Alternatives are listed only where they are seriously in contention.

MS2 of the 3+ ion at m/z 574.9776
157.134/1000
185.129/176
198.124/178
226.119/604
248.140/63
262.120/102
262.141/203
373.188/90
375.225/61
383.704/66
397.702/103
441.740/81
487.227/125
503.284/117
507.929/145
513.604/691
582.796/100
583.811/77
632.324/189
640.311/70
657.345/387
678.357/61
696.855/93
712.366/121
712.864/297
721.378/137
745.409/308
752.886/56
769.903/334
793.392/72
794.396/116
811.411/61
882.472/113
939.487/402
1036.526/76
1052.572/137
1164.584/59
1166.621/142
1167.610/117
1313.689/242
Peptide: AIPQFNLGHLEQLDK (near certain)
Calculated monoisotopic mass: 1721.9101 Da
Precursor mass error: +0.5 ppm
Matched intensity: 82%
Annotation:
- 262.141: y2
- 375.225: y3
- 503.284: y4
- 632.324: y5
- 745.409: y6
- 882.472: y7
- 441.740: y7++
- 939.487: y8
- 1052.572: y9
- 1166.621: y10
- 583.811: y10++
- 1313.689: y11
- 657.345: y11++
- 721.378: y12++
- 769.903: y13++
- 513.604: y13+++
- 185.129: b2
- 712.366: y12-H2O++
- 712.864: y12-NH3++
- 157.134: a2
- 198.124: int PQ-CO
- 226.119: int PQ
- 262.120: int FN
- 373.188: int PQF

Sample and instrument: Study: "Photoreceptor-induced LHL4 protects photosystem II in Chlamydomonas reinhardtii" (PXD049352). The sample was obtained from Chlamydomonas reinhardtii. Enzymatic digestion was performed using trypsin. Spectrometer: Orbitrap Exploris 480.